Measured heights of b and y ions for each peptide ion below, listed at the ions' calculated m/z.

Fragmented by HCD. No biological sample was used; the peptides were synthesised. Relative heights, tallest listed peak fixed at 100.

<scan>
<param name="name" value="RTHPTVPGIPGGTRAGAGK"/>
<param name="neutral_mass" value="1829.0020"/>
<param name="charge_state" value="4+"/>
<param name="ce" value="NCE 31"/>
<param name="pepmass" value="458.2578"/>
<moz>147.11 198.11 204.13 246.64 258.16 280.17 291.16 297.16 346.70 380.22 387.71 395.21 423.73 436.24 479.27 492.78 521.29 569.82 593.32 619.35 692.38 717.40 718.40 774.42 846.46 871.47 959.54 1041.58</moz>
<RelativeIntensity>4 2 3 2 1 5 5 27 6 27 3 44 9 100 2 4 5 39 6 3 19 3 1 12 6 67 2 3</RelativeIntensity>
<assignment>"y1" "b3^2" "y2" "b4^2" "b2" "y6^2" "y10^3" "b5^2" "b6^2" "y13^3" "y9^2" "b3" "b8^2" "y10^2" "y16^3" "y11^2" "y12^2" "y13^2" "b5" "y14^2" "b6" "y8" "y16^2" "y9" "b8" "y10" "b9" "y12"</assignment>
</scan>

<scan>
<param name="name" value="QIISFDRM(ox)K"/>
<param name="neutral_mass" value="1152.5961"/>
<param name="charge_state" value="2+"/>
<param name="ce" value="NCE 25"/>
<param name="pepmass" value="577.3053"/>
<moz>147.11 242.15 294.15 355.23 356.68 400.19 442.27 450.25 456.73 504.25 513.28 565.28 704.36 712.34 799.38 912.46 1007.50</moz>
<RelativeIntensity>12 56 2 16 2 12 5 28 31 13 11 15 8 18 71 100 4</RelativeIntensity>
<assignment>"y1" "b2" "y2" "b3" "y5^2" "y6^2" "b4" "y3" "y7^2" "b8^2" "y8^2" "y4" "b6" "y5" "y6" "y7" "b8"</assignment>
</scan>

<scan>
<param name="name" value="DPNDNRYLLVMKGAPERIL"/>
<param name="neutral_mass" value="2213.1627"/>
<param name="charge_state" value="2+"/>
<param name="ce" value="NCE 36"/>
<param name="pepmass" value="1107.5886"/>
<moz>401.29 627.38 755.44 883.54 887.01 944.53 985.50 1001.55 1014.58 1050.08 1113.64 1226.73</moz>
<RelativeIntensity>4 2 4 2 31 2 2 2 4 100 3 2</RelativeIntensity>
<assignment>"y3" "y5" "y7" "y8" "y15^2" "y16^2" "b17^2" "y17^2" "y9" "y18^2" "y10" "y11"</assignment>
</scan>

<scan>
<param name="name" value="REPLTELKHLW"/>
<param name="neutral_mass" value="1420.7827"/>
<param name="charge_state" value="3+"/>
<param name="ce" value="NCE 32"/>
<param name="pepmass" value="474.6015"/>
<moz>205.10 286.15 299.17 318.18 348.71 383.20 455.24 463.76 496.29 552.81 568.83 583.34 597.34 609.35 696.42 726.38 825.46 839.46 926.51 967.56</moz>
<RelativeIntensity>67 94 8 20 16 88 45 6 100 31 4 27 31 69 24 51 16 16 16 45</RelativeIntensity>
<assignment>"y1" "b2" "b5^2" "y2" "y5^2" "b3" "y3" "y7^2" "b4" "b9^2" "y9^2" "y4" "b5" "b10^2" "y5" "b6" "y6" "b7" "y7" "b8"</assignment>
</scan>